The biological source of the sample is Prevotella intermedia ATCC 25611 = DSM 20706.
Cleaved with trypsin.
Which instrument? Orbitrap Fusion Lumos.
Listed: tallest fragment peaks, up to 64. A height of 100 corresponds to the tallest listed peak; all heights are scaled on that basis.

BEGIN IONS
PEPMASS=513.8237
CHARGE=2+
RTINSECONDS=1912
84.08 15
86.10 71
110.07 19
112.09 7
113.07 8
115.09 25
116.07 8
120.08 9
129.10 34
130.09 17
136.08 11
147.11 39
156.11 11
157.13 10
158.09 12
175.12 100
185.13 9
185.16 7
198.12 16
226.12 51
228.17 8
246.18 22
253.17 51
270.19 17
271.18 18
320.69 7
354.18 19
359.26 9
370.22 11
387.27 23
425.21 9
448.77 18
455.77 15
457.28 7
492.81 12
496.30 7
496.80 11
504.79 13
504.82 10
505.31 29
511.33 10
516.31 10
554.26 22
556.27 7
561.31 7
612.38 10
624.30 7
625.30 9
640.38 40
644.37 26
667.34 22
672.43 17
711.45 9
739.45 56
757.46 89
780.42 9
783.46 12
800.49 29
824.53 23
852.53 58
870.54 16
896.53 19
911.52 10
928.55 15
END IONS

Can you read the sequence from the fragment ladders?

Taking the precursor at m/z 513.8237 with its charge of 2+, we get a neutral mass of 1025.633 Da.

y ladder from the C-terminus, baseline water + proton = 19.018:
y1 175.12: +156.10 = R
y3 387.27: +212.15 = a mass that would fit L/I + V
y4 516.31: +129.04 = E
y5 644.37: +128.06 = Q
y6 757.46: +113.09 = L/I
From the last y ion to the intact peptide (MH+): 269.18 = a mass that would fit L/I + R

Stepping through the b ions from the N-terminus, beginning from a proton (1.007):
b2 270.19: +269.18 = a mass that would fit L/I + R
b4 511.33: +241.14 = a mass that would fit L/I + Q
b5 640.38: +129.05 = E
b6 739.45: +99.07 = V
b7 852.53: +113.08 = L/I
Taking water and the last b ion from MH+ leaves 156.10 = R

What the steps support is [269.18 Da]LQEVLR; they leave the rest open. I and L are not distinguished.

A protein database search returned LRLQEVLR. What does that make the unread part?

269.18 = LR (calculated 269.185)
The whole peptide comes to 1025.635 Da, against 1025.633 measured.

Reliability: 99%
Peak annotations:
y(1)	175.12
y(6)	757.46
Imm-L/I	86.10
b(7)	852.53
b(6)	739.45
b(2)-NH3	253.17
b(5)	640.38
p-NH3^2+	505.31
y(5)	644.37
a(7)	824.53
y(3)	387.27
y(7)-NH3	896.53
y(2)-NH3	271.18
y(7)-NH3^2+	448.77
b(2)	270.19
y(1)-NH3	158.09
b(6)^2+	370.22
y(4)	516.31
a(5)	612.38
b(4)	511.33
p-H2O^2+	504.82
a(6)	711.45
y(7)^2+	457.28
Imm-R-NH3	112.09
b(5)^2+	320.69